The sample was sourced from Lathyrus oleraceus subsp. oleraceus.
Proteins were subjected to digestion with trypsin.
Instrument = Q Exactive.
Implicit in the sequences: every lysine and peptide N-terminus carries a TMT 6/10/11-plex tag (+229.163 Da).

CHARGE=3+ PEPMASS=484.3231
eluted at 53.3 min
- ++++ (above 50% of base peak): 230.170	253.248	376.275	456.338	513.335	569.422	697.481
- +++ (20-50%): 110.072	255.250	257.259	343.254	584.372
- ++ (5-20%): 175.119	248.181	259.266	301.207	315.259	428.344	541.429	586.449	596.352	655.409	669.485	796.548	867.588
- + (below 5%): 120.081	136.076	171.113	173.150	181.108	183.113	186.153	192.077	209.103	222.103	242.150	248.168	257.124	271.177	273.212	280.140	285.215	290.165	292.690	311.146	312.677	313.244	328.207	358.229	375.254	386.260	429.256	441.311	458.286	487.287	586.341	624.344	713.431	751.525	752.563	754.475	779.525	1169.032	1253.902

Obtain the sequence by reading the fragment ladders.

The precursor is at m/z 484.3231, its charge is 3+, and its neutral mass is 1449.947 Da.

Take water plus a proton (19.018) as the start and read the y series from the C-terminus:
y1 376.275: +357.257 = K(+229.16)
y2 513.335: +137.060 = H
y3 584.372: +71.037 = A
y4 655.409: +71.037 = A
y5 754.475: +99.066 = V
Gap from the last y ion to MH+: 696.48 = a gap, left open

b ions read from the N-terminal end; the starting point is a proton (1.007):
b1 343.254: +342.247 = L/I with the terminal +229.16
b2 456.338: +113.084 = L/I
b3 569.422: +113.084 = L/I
b4 697.481: +128.059 = Q
b5 796.548: +99.067 = V
b6 867.588: +71.040 = A
From the final b ion to the full peptide (MH+, water subtracted): 565.36 = a gap, left open

LLLQVAAHK, calculated mass 1449.944 Da, is the peptide that was matched. Caveat: nothing in these steps tells L from I.

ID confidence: 0.99
Marked peaks: y1 at 376.28, y2 at 513.34, y3 at 584.37, y3++ at 292.69, y4 at 655.41, y4++ at 328.21, y5 at 754.48, b1 at 343.25, b2 at 456.34, b3 at 569.42, b4 at 697.48, b5 at 796.55, b6 at 867.59, b5-NH3 at 779.53, a1 at 315.26, a2 at 428.34, a3 at 541.43, a4 at 669.49, int(VA) at 171.11, int(AH-CO) at 181.11, int(AH) at 209.10, int(LQ) at 242.15, int(AAH) at 280.14, imm. H at 110.07, intact tag at 230.17